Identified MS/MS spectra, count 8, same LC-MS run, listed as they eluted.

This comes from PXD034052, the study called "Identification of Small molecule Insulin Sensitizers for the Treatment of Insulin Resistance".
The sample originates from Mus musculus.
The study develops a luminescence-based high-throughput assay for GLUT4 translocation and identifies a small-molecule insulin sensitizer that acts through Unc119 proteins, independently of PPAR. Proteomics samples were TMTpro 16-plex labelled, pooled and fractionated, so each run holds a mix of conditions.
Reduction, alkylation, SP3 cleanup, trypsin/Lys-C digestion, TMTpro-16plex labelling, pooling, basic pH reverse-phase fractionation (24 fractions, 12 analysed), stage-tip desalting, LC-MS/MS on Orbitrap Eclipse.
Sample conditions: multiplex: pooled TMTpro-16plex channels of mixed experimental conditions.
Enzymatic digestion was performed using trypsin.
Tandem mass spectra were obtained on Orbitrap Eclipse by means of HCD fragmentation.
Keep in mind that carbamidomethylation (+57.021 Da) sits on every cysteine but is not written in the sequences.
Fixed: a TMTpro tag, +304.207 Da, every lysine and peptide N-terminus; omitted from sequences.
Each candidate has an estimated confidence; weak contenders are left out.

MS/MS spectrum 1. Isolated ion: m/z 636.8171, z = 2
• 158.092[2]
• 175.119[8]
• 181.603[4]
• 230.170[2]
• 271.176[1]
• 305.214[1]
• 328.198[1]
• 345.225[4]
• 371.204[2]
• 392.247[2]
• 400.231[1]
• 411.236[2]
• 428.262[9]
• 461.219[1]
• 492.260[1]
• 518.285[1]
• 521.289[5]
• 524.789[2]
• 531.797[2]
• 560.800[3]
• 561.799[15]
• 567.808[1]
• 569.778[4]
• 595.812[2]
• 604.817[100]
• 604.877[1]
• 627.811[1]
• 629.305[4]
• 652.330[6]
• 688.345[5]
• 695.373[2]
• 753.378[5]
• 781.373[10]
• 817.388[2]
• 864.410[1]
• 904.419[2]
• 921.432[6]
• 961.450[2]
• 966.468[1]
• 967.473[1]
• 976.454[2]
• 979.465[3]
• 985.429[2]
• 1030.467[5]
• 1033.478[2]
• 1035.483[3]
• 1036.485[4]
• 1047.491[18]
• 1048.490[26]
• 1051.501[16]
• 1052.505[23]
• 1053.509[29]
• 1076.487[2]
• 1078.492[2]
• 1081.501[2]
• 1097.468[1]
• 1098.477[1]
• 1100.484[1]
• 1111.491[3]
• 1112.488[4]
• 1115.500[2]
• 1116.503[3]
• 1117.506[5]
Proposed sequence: SEMEM(ox)GLR [very likely]
Theoretical neutral mass: 1271.6174 Da
Share of listed intensity explained: 45%
Backbone bonds with an ion: 7 of 7
Taxon: Mus musculus
Observed mass: 1271.620 Da
Assigned peaks: {"y1-NH3+": 158.092, "y1+": 175.119, "y2-NH3+": 271.176, "tag ion": 305.214, "y3-NH3+": 328.198, "y3+": 345.225, "b1+": 392.247, "y4-CH4SO+": 428.262, "y4+": 492.260, "b2+": 521.289, "parent-CH4SO++": 604.817, "parent-H2O++": 627.811, "b3+": 652.330, "y6-CH4SO+": 688.345, "a4+": 753.378, "b4+": 781.373, "y7-CH4SO+": 817.388, "b5-CH4SO+": 864.410, "b6-CH4SO+": 921.432, "b6+": 985.429}

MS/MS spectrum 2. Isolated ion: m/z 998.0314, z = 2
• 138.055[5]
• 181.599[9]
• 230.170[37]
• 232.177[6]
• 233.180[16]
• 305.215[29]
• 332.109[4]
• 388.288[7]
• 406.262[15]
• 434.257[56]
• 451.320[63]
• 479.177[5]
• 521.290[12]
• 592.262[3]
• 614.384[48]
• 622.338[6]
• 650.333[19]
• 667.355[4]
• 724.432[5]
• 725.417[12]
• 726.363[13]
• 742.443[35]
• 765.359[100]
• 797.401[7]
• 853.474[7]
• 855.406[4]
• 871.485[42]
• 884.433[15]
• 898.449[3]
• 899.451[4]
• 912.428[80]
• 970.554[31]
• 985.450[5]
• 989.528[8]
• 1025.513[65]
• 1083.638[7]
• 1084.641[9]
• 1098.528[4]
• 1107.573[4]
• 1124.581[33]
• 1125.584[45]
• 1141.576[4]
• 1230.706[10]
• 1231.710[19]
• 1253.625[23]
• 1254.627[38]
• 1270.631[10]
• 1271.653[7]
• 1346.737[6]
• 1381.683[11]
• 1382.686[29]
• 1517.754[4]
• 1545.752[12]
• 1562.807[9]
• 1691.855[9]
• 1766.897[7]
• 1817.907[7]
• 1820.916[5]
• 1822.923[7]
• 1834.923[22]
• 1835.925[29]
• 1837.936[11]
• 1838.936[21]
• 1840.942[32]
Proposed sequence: ESEDFIVEQYK [near certain]
Theoretical neutral mass: 1994.0494 Da
Share of listed intensity explained: 65%
Backbone bonds with an ion: 10 of 10
Taxon: Mus musculus
Observed mass: 1994.048 Da
Assigned peaks: {"tag ion": 305.215, "int SED": 332.109, "a1+": 406.262, "b1+": 434.257, "y1+": 451.320, "int SEDF": 479.177, "b2+": 521.290, "y2+": 614.384, "a3+": 622.338, "b3+": 650.333, "y3-H2O+": 724.432, "y3-NH3+": 725.417, "y3+": 742.443, "b4+": 765.359, "y4-H2O+": 853.474, "y4+": 871.485, "a5+": 884.433, "b5+": 912.428, "y5+": 970.554, "parent-NH3++": 989.528, "b6+": 1025.513, "y6+": 1083.638, "b7+": 1124.581, "b7+ isotope": 1125.584, "y7+": 1230.706, "b8+": 1253.625, "b9+": 1381.683}

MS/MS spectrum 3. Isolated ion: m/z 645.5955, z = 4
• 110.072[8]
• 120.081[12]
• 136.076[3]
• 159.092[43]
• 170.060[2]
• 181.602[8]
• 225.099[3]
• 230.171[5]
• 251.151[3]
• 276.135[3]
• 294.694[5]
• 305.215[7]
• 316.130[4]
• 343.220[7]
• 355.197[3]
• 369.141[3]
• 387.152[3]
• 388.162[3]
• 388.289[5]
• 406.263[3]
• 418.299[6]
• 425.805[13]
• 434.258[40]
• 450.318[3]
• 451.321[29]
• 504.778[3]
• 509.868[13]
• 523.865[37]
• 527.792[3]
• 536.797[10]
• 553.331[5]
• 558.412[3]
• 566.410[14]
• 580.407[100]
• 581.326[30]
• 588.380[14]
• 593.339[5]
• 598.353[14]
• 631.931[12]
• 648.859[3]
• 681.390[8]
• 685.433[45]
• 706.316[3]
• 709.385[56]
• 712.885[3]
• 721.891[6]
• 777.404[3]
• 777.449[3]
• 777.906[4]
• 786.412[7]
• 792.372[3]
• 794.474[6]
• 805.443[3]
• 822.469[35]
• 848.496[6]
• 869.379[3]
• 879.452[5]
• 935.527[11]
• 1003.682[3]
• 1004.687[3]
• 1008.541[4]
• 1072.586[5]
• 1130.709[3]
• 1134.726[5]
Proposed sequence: EFQLWEEQLHSYPHK [near certain]
Theoretical neutral mass: 2578.3466 Da
Share of listed intensity explained: 63%
Backbone bonds with an ion: 13 of 14
Taxon: Mus musculus
Observed mass: 2578.353 Da
Assigned peaks: {"imm(H)": 110.072, "imm(F)": 120.081, "imm(Y)": 136.076, "imm(W)": 159.092, "int HS": 225.099, "int LH": 251.151, "int FQ": 276.135, "y2++": 294.694, "tag ion": 305.215, "int WE": 316.130, "y3++": 343.220, "int EEQ-H2O": 369.141, "int EEQ": 387.152, "int HSY": 388.162, "a1+": 406.263, "b1+": 434.258, "y1+": 451.321, "y6-H2O++": 527.792, "y6++": 536.797, "a2+": 553.331, "b2+": 581.326, "y2+": 588.380, "y7++": 593.339, "y8-NH3++": 648.859, "a3+": 681.390, "y3+": 685.433, "b3+": 709.385, "y9-H2O++": 712.885, "y9++": 721.891, "y10-H2O++": 777.404, "y10-NH3++": 777.906, "y10++": 786.412, "a4+": 794.474, "b4-NH3+": 805.443, "b4+": 822.469, "y4+": 848.496, "y11++": 879.452, "y5+": 935.527, "b5+": 1008.541, "y6+": 1072.586}

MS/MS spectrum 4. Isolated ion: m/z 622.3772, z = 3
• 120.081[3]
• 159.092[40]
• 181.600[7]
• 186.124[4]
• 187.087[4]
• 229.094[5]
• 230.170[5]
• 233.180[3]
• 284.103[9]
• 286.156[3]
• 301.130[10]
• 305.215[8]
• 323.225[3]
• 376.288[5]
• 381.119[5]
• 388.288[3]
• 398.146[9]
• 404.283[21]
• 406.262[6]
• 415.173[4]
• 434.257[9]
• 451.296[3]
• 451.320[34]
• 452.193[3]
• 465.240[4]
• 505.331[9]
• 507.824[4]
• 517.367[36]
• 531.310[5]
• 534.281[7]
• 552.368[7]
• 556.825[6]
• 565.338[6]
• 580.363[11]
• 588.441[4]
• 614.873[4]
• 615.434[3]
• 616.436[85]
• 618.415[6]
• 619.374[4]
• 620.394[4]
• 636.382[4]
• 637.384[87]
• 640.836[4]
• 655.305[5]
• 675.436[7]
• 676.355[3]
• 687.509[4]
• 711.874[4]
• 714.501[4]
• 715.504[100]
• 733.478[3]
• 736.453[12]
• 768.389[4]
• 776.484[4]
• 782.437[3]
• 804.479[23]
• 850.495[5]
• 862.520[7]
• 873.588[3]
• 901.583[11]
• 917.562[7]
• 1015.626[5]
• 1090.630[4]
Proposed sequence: VIVVWNNVGEK [near certain]
Theoretical neutral mass: 1864.1068 Da
Share of listed intensity explained: 69%
Backbone bonds with an ion: 10 of 10
Taxon: Mus musculus
Observed mass: 1864.110 Da
Assigned peaks: {"imm(W)": 159.092, "int NN": 229.094, "int VW": 286.156, "int WN": 301.130, "tag ion": 305.215, "a1+": 376.288, "b1+": 404.283, "int WNN": 415.173, "y1+": 451.320, "b2+": 517.367, "y2+": 580.363, "a3+": 588.441, "b3+": 616.436, "y3-H2O+": 619.374, "y3+": 637.384, "a4+": 687.509, "b4+": 715.504, "y4+": 736.453, "y5+": 850.495, "a5+": 873.588, "b5+": 901.583, "b6+": 1015.626}

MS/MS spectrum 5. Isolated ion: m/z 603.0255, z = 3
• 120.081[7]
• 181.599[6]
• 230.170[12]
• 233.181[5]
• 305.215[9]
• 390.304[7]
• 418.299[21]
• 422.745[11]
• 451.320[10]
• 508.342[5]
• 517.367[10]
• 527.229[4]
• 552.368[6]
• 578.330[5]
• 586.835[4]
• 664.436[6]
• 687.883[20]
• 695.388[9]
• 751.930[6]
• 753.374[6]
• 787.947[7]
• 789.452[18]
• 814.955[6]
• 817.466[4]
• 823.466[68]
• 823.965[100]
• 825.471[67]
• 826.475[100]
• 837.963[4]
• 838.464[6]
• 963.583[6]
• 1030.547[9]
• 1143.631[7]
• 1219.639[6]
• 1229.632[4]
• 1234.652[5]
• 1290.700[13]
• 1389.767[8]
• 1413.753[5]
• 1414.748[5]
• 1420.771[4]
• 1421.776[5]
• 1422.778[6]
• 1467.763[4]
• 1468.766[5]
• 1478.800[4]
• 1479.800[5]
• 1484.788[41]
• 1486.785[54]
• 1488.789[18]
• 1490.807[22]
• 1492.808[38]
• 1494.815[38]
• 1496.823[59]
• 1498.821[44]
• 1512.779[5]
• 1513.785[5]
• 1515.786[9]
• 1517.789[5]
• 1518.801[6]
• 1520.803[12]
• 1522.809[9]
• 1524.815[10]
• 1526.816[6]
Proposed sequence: LDM(ox)HRGLGRK [very likely]
Theoretical neutral mass: 1806.0544 Da
Share of listed intensity explained: 8%
Backbone bonds with an ion: 4 of 9
Taxon: Mus musculus
Observed mass: 1806.055 Da
Assigned peaks: {"tag ion": 305.215, "a1+": 390.304, "b1+": 418.299, "y1+": 451.320, "y3+": 664.436, "y9++": 695.388, "b6+": 1030.547, "b7+": 1143.631, "y9+": 1389.767}

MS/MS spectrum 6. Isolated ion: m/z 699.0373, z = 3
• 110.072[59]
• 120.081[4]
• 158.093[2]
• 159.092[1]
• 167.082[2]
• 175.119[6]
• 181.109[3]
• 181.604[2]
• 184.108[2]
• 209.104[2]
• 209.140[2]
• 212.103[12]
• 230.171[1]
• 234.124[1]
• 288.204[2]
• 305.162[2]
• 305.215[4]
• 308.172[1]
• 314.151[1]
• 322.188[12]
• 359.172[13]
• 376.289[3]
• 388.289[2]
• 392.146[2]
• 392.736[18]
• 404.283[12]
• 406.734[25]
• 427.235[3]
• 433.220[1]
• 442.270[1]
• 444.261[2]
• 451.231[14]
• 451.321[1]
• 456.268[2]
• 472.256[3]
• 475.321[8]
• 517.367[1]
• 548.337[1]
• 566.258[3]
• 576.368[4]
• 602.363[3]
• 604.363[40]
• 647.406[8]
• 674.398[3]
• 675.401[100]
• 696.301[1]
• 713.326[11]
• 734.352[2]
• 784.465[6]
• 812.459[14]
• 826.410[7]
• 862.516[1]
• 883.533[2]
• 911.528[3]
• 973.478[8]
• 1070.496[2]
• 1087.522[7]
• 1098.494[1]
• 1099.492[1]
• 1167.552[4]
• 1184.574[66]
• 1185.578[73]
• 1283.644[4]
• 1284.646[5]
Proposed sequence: VAEAHVPNFIFDEFR [near certain]
Theoretical neutral mass: 2094.0859 Da
Share of listed intensity explained: 91%
Backbone bonds with an ion: 14 of 14
Taxon: Mus musculus
Observed mass: 2094.090 Da
Assigned peaks: {"imm(H)": 110.072, "imm(F)": 120.081, "y1-NH3+": 158.093, "y1+": 175.119, "int AH-CO": 181.109, "int PN-CO": 184.108, "int AH": 209.104, "int PN": 212.103, "y2-NH3+": 305.162, "tag ion": 305.215, "int AHV": 308.172, "y2+": 322.188, "int PNF": 359.172, "a1+": 376.289, "int FDE": 392.146, "b1+": 404.283, "b5++": 406.734, "y3-H2O+": 433.220, "y3+": 451.231, "b6++": 456.268, "int PNFI": 472.256, "b2+": 475.321, "y4+": 566.258, "a3+": 576.368, "b3+": 604.363, "a4+": 647.406, "b4+": 675.401, "y5-NH3+": 696.301, "y5+": 713.326, "int PNFIFD": 734.352, "a5+": 784.465, "b5+": 812.459, "y6+": 826.410, "a6+": 883.533, "b6+": 911.528, "y7+": 973.478, "y8-NH3+": 1070.496, "y8+": 1087.522, "y9-NH3+": 1167.552, "y9+": 1184.574, "y9+ isotope": 1185.578, "y10+": 1283.644, "y10+ isotope": 1284.646}

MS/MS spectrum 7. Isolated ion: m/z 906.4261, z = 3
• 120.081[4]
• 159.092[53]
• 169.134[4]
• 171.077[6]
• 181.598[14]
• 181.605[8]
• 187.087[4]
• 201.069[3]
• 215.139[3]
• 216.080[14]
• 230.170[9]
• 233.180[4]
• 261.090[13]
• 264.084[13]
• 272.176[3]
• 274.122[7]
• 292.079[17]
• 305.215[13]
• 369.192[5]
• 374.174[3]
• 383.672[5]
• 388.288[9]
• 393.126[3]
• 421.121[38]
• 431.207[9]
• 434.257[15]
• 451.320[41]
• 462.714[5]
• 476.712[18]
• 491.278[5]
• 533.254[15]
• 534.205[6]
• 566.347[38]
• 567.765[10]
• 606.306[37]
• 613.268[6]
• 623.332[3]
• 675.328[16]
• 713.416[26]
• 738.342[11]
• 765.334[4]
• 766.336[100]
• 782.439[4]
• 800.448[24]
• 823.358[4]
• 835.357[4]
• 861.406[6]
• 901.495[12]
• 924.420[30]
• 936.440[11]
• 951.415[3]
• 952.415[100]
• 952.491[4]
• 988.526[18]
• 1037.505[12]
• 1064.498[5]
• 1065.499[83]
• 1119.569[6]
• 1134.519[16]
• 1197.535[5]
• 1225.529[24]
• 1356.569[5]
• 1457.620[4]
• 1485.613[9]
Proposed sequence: EGDCWICMELMSTSFDK [near certain]
Theoretical neutral mass: 2716.2502 Da
Share of listed intensity explained: 77%
Backbone bonds with an ion: 16 of 16
Taxon: Mus musculus
Observed mass: 2716.256 Da
Assigned peaks: {"imm(F)": 120.081, "imm(W)": 159.092, "int ME": 261.090, "int CM-CO": 264.084, "int IC": 274.122, "int CM": 292.079, "tag ion": 305.215, "int MEL": 374.174, "int CME": 421.121, "b1+": 434.257, "y1+": 451.320, "b2+": 491.278, "int ICME": 534.205, "y2+": 566.347, "b3+": 606.306, "y3+": 713.416, "a4+": 738.342, "b4+": 766.336, "y4-H2O+": 782.439, "y4+": 800.448, "y5+": 901.495, "a5+": 924.420, "b5+": 952.415, "y6+": 988.526, "a6+": 1037.505, "b6+": 1065.499, "y7+": 1119.569, "a7+": 1197.535, "b7+": 1225.529, "b8+": 1356.569, "a9+": 1457.620, "b9+": 1485.613}

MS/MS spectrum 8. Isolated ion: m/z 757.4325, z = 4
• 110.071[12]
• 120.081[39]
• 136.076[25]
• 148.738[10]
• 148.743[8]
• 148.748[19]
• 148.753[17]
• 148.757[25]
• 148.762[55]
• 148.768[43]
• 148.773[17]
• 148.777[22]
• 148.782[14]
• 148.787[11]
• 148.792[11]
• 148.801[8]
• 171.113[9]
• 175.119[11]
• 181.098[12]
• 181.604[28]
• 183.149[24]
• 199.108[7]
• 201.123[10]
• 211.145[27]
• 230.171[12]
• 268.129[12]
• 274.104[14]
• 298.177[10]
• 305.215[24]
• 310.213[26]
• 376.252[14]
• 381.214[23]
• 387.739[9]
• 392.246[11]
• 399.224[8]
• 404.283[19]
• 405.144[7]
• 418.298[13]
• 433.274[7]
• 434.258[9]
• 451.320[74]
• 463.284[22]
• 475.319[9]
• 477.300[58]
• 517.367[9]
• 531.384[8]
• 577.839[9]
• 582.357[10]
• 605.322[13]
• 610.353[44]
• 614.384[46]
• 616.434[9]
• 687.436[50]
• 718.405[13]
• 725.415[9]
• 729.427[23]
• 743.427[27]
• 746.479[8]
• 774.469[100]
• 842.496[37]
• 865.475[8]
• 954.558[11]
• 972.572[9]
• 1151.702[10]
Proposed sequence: ATPLSPTVTLSMSADVPLVVEYK [very likely]
Theoretical neutral mass: 3025.6907 Da
Share of listed intensity explained: 44%
Backbone bonds with an ion: 10 of 22
Taxon: Mus musculus
Observed mass: 3025.701 Da
Assigned peaks: {"imm(Y)": 136.076, "int SAD": 274.104, "int PLS": 298.177, "tag ion": 305.215, "int VPL": 310.213, "b1+": 376.252, "int TPLS": 399.224, "int MSAD": 405.144, "y1+": 451.320, "b2+": 477.300, "y2+": 614.384, "b4+": 687.436, "y3-H2O+": 725.415, "y3+": 743.427, "a5+": 746.479, "b5+": 774.469, "y4+": 842.496, "b7-H2O+": 954.558, "b7+": 972.572, "y7+": 1151.702}